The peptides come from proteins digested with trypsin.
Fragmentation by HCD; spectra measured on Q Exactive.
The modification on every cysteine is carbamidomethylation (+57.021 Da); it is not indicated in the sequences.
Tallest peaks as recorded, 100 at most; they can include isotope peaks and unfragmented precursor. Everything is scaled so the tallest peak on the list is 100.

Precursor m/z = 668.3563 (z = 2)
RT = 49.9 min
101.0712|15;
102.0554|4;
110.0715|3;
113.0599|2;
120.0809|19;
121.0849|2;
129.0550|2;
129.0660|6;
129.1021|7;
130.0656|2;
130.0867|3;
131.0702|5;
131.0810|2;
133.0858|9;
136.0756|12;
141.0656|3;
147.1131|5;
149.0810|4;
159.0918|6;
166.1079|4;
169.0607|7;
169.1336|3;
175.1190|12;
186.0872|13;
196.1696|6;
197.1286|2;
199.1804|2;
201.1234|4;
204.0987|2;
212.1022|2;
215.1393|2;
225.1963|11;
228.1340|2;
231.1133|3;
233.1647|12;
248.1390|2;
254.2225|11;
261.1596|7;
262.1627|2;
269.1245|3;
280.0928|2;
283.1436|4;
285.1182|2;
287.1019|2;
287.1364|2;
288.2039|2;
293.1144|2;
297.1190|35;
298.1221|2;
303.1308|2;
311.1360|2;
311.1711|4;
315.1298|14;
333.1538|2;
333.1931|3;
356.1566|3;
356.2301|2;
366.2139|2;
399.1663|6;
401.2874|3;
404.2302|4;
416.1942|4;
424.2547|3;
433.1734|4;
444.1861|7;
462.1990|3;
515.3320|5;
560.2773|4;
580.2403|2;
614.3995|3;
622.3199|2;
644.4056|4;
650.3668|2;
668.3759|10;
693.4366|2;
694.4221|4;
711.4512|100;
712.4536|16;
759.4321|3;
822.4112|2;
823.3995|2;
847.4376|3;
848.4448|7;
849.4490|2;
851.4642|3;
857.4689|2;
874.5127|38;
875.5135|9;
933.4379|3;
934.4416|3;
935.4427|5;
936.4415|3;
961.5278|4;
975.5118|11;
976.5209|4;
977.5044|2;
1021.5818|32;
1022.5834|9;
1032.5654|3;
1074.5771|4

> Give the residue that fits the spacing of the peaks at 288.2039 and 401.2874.
The spacing of 113.0835 matches leucine or isoleucine (L/I), whose residue mass is 113.0841.

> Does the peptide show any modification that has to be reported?
No.

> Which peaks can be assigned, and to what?
  175.1190 y1+
  288.2039 y2+
  401.2874 y3+
  515.3320 y4+
  614.3995 y5+
  711.4512 y6+
  356.2301 y6++
  874.5127 y7+
  1021.5818 y8+
  315.1298 b3+
  462.1990 b4+
  694.4221 y6-NH3+
  169.0607 b2-H2O+
  297.1190 b3-H2O+
  444.1861 b4-H2O+
  102.0554 a1+
  287.1364 a3+
  169.1336 internal PV-CO
  186.0872 internal GQ
  197.1286 internal PV
  228.1340 internal NL
  311.1711 internal PVN
  333.1538 internal GQF
  424.2547 internal PVNL
  101.0712 immonium Q
  120.0809 immonium F
  136.0756 immonium Y
  121.0849 immonium F isotope
  298.1221 b3-H2O+ isotope
  712.4536 y6+ isotope
  875.5135 y7+ isotope
  1022.5834 y8+ isotope

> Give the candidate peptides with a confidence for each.
EGQFYPVNLLR - confident, 99%